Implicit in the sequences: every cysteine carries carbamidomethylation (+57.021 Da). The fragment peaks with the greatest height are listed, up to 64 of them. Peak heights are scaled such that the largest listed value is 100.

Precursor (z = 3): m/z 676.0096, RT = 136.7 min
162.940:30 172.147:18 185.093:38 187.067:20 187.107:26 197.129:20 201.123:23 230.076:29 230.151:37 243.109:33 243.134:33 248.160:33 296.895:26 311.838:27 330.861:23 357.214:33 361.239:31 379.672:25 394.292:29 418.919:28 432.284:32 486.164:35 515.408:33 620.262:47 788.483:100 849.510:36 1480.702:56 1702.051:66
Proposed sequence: VDNQYDFQDIASVVALTK
Assignment confidence: 90%
Modifications: none
Mass error: +0.7 ppm
Intensity explained: 35%
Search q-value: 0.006
Residues whose order the peaks leave open: V1-Y5, D6-I10, A11-V14, T17-K18
Interpreted peaks: 788.48 is y8, 620.26 is b5, 230.15 is y2-H2O, 357.21 is int(ASVV), 248.16 is y2, 432.28 is y4, 361.24 is y3, 187.11 is a2

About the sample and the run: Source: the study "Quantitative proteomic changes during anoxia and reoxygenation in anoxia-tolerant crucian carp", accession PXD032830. Recorded for this sample: organism: Carassius carassius. The peptides result from digestion with trypsin. Spectrometer: Q Exactive.